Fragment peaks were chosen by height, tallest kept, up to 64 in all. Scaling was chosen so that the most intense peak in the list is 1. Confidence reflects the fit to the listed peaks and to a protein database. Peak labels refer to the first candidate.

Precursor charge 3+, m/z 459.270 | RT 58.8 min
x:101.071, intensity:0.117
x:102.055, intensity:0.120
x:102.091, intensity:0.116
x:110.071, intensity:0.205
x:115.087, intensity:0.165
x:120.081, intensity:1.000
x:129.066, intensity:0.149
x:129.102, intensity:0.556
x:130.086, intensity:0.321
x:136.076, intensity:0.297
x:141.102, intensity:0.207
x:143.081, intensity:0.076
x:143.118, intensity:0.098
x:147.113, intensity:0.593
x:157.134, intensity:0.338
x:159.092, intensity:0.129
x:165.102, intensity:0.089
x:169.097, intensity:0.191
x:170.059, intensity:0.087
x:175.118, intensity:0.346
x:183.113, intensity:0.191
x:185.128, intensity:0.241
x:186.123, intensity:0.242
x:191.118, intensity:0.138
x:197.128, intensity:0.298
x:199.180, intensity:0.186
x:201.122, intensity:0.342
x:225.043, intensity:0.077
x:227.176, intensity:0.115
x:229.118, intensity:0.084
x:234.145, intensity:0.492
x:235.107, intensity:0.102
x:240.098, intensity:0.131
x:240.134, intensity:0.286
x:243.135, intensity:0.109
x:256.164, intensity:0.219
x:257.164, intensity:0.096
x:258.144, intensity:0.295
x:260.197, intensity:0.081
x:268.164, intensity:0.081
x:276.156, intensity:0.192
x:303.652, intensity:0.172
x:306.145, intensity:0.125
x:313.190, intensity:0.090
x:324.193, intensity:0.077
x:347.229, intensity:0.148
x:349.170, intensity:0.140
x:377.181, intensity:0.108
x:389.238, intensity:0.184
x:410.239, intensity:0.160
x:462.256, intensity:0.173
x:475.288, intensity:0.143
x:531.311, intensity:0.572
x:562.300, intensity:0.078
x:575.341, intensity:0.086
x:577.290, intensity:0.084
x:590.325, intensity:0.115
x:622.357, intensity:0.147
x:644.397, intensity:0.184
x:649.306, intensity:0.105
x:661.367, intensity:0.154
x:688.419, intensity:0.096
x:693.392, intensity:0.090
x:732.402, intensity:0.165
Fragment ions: 147.113: y1 +K, 276.156: y2 +E, 389.238: y3 +L, 531.311: y5 +AA, 644.397: y6 +L, 590.325: b5, 661.367: b6 +A, 732.402: b7 +A, 129.102: y1-H2O, 130.086: y1-NH3, 258.144: y2-H2O, 410.239: b4-NH3, 143.118: a2, 256.164: AAL internal, 306.145: AYA internal, 377.181: AYAA internal, 102.055: imm E, 136.076: imm Y
Peptide matches:
1. VAK[Carbamidomethyl]AYAALAALEK - tentative
2. [Carbamidomethyl]-VAKAYAALAALEK - speculative
Localization is not certain.

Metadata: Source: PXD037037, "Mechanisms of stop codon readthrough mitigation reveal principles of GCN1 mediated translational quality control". Species listed for the study: Caenorhabditis elegans and Homo sapiens. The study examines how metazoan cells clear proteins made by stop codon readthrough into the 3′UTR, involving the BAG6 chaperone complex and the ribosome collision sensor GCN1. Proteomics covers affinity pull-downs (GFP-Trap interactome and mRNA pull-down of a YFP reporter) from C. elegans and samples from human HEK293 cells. For digestion, trypsin was used. Fragmentation by HCD; spectra measured on Q Exactive HF.